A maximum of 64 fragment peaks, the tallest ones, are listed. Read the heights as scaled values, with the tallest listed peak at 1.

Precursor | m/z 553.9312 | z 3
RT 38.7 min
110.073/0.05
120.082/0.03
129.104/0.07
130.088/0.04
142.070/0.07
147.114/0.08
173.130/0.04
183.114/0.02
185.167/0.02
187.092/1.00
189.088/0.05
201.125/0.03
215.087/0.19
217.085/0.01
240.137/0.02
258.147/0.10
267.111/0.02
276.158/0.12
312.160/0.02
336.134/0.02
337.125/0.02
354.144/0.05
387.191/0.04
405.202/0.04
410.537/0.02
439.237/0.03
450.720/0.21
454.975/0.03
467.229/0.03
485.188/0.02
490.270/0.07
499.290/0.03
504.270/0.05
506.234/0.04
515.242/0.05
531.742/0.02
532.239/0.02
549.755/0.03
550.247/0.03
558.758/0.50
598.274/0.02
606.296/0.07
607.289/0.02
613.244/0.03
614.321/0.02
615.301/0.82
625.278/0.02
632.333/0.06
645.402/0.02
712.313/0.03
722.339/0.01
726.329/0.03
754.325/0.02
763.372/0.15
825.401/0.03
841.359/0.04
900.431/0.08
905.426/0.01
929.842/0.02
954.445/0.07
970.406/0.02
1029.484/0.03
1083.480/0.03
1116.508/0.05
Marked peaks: 147.114 = y1; 276.158 = y2; 405.202 = y3; 504.270 = y4; 632.333 = y5; 763.372 = y6; 900.431 = y7; 450.720 = y7²⁺; 1029.484 = y8; 515.242 = y8²⁺; 1116.508 = y9; 558.758 = y9²⁺; 615.301 = y10²⁺; 410.537 = y10³⁺; 129.104 = y1-H2O; 130.088 = y1-NH3; 258.147 = y2-H2O; 387.191 = y3-H2O; 614.321 = y5-H2O; 506.234 = y8-H2O²⁺; 549.755 = y9-H2O²⁺; 550.247 = y9-NH3²⁺; 606.296 = y10-H2O²⁺; 173.130 = int IS-CO; 183.114 = int IS-H2O; 189.088 = int SE-CO; 201.125 = int IS; 217.085 = int SE; 267.111 = int EH; 336.134 = int SEH-H2O; 354.144 = int SEH; 467.229 = int ISEH; 485.188 = int SEHM; 110.073 = immonium H
Assignment: (+43.01)-KC(+57.02)VISEHMQVEEK
Match confidence: fairly confident
Other contenders: K(+43.01)C(+57.02)VISEHMQVEEK [doubtful]
These differ only in where the modification sits.
PTMs: carbamylation on the N-terminus and carbamidomethylation on C2; Chemical formula: C68H114N20O24S2; Calculated mass: 1658.7756 Da; Intensity explained: 60%; Protein: Gasdermin-E (GSDME, O60443); Location: 167-179; Protein's organism: Homo sapiens; Stretches of unproven order: K1-V3

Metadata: This sample is of Homo sapiens origin. Fragmentation was carried out by HCD.